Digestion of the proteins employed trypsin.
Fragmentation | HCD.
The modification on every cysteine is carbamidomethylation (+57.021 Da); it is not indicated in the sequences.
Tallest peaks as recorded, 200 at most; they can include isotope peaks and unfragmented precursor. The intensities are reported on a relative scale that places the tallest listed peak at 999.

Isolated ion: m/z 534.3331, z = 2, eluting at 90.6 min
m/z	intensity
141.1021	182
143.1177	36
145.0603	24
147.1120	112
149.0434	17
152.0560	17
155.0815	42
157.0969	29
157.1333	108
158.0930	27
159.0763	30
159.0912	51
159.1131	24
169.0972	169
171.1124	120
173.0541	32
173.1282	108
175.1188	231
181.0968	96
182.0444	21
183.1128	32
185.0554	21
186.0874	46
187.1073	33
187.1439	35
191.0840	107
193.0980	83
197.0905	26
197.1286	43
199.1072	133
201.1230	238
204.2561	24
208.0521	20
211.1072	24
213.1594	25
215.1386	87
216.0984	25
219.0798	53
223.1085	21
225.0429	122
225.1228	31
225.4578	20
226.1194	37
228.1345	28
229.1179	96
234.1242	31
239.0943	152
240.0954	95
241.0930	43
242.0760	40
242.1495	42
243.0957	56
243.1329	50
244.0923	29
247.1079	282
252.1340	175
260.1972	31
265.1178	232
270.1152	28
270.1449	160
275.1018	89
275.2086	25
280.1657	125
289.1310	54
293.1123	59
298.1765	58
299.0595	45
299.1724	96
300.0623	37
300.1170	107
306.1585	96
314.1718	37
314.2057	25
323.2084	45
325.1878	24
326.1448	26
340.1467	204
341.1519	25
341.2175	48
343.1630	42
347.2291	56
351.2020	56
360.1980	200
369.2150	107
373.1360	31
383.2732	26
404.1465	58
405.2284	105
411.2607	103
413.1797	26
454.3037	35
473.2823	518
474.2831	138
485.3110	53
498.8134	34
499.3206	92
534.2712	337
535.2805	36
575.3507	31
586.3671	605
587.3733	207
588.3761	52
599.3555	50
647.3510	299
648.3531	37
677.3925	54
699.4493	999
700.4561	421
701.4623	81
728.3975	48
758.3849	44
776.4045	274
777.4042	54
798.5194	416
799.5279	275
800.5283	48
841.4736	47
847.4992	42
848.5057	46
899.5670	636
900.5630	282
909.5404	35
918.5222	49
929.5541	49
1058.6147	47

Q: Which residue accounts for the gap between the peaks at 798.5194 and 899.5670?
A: The residue mass of threonine (T) is 101.0477, which matches the gap of 101.0476.

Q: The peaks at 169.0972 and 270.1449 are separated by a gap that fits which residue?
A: Subtraction gives 101.0477, which matches the residue mass of threonine (T) (101.0477).

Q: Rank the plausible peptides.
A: APTVLIIGQR, probability 99%

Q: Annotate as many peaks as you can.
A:
y6	699.4493
y8	899.5670
y5	586.3671
y4	473.2823
y6 13C	700.4561
y7	798.5194
y8 13C	900.5630
y7 13C	799.5279
internal-TV	201.1230
y1	175.1188
y5 13C	587.3733
y3	360.1980
a2	141.1021
b3-H2O	252.1340
b2	169.0972
b3	270.1449
y4 13C	474.2831
internal-PT	199.1072
internal-PTV-H2O	280.1657
internal-IG	171.1124
internal-TV-CO	173.1282
b4	369.2150
internal-PTVL	411.2607
internal-IGQ	299.1724
internal-PT-H2O	181.0968
y6 13C2	701.4623
internal-PTV	298.1765
b4-H2O	351.2020
y5 13C2	588.3761
y7 13C2	800.5283
a4	341.2175
internal-GQ	186.0874
a3	242.1495
internal-IG-CO	143.1177
y9++	498.8134
internal-TV-H2O	183.1128
y1-NH3	158.0930
internal-TVL	314.2057
internal-VL	213.1594